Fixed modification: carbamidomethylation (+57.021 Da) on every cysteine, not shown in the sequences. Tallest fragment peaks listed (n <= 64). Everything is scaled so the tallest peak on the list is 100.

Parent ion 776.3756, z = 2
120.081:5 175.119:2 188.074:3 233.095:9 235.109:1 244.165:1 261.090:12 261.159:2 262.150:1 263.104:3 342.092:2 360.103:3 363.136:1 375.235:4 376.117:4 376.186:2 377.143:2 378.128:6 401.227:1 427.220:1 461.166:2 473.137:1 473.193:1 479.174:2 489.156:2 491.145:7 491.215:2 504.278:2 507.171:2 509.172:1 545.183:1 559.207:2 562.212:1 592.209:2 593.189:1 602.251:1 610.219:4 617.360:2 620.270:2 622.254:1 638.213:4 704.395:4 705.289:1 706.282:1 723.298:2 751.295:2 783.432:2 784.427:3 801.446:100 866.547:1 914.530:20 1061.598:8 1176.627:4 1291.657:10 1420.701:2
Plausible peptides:
* MEN[Deamidated]DFLPSLELSR [very likely]
Modified residues: deamidation on N3 | Elemental formula: C67H106N16O24S | Calculated monoisotopic mass: 1550.7287 Da | Bond coverage: 12 of 12
Marked peaks: 120.081 F immonium, 175.119 y1, 233.095 a2, 235.109 DF-CO internal, 261.090 b2, 261.159 FL internal, 262.150 y2, 263.104 DF internal, 342.092 EN[Deamidated]D-H2O internal, 360.103 EN[Deamidated]D internal, 375.235 y3, 376.117 b3, 376.186 DFL internal, 378.128 N[Deamidated]DF internal, 401.227 y7(2+), 427.220 PSLE internal, 473.137 b4-H2O, 491.145 b4, 491.215 N[Deamidated]DFL internal, 504.278 y4, 507.171 EN[Deamidated]DF internal, 610.219 a5, 617.360 y5, 638.213 b5, 704.395 y6, 723.298 a6, 751.295 b6, 783.432 y7-H2O, 784.427 y7-NH3, 801.446 y7, 914.530 y8, 1061.598 y9, 1176.627 y10, 1291.657 y11, 1420.701 y12

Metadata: The specimen is from Homo sapiens. The peptides result from digestion with trypsin. Precursor fragmentation: HCD.